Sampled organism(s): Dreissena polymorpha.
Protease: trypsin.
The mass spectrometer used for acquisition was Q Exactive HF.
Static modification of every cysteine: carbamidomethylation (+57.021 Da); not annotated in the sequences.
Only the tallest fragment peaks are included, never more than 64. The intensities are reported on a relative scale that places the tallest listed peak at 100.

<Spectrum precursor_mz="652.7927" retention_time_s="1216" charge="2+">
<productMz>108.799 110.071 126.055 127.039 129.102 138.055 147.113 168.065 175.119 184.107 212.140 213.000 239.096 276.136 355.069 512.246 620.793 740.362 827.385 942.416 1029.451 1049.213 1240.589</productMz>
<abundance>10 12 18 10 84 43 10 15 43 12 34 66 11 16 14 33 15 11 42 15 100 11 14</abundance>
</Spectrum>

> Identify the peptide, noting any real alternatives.
M[Oxidation]KSDSLDSYSR 99%

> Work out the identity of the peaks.
y_1+ 175.119
b_2-CH4SO+ 212.140
b_2+ 276.136
y_4+ 512.246
parent-CH4SO++ 620.793
y_6+ 740.362
y_7+ 827.385
y_8+ 942.416
y_9+ 1029.451

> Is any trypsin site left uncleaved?
Yes, 1: after K2.

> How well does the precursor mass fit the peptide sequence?
Against the calculated m/z of 652.7930, the error is -0.4 ppm.

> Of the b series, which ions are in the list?
b2.